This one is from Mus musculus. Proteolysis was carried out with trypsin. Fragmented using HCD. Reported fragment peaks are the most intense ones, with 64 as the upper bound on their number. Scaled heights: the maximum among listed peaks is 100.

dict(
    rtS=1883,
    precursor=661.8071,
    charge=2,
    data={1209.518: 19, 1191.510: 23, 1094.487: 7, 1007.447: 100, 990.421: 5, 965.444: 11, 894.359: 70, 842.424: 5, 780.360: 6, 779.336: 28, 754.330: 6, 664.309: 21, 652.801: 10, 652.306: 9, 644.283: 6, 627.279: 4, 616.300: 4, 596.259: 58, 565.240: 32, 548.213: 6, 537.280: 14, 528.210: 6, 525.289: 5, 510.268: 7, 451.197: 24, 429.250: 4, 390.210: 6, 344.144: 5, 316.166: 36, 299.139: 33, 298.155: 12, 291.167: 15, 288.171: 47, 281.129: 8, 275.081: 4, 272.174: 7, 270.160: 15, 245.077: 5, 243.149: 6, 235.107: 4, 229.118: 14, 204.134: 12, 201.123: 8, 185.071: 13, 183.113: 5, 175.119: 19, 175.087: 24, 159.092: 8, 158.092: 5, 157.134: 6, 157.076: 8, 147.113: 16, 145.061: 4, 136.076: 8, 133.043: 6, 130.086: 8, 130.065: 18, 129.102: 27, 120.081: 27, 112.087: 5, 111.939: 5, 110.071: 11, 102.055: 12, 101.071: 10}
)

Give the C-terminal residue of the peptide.
K = lysine.

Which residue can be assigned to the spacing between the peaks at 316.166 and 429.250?
Observed 113.084, residue mass 113.084, matched to leucine or isoleucine (L/I).

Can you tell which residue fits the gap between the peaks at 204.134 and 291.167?
Measured gap 87.033 versus residue mass 87.032: a match to serine (S).

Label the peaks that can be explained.
- y_1-H2O+, 129.102
- y_1-NH3+, 130.086
- C(cam) immonium, 133.043
- internal SG, 145.061
- y_1+, 147.113
- W immonium, 159.092
- internal LD-CO, 201.123
- y_2+, 204.134
- internal LD, 229.118
- internal NC(cam), 275.081
- a_2+, 288.171
- y_3+, 291.167
- b_2-H2O+, 298.155
- b_2+, 316.166
- internal LDD, 344.144
- b_3+, 429.250
- y_4+, 451.197
- y_5-NH3+, 548.213
- y_5+, 565.240
- y_10-H2O++, 596.259
- p-H2O++, 652.801
- y_6+, 664.309
- y_7+, 779.336
- y_8+, 894.359
- y_9-NH3+, 990.421
- y_9+, 1007.447
- y_10-H2O+, 1191.510
- y_10+, 1209.518

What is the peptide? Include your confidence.
IW(ox)LDDVNC(cam)SGK
Confidence: fairly confident, 90%

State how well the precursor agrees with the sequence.
The error is +1.8 ppm, given a calculated m/z of 661.8059.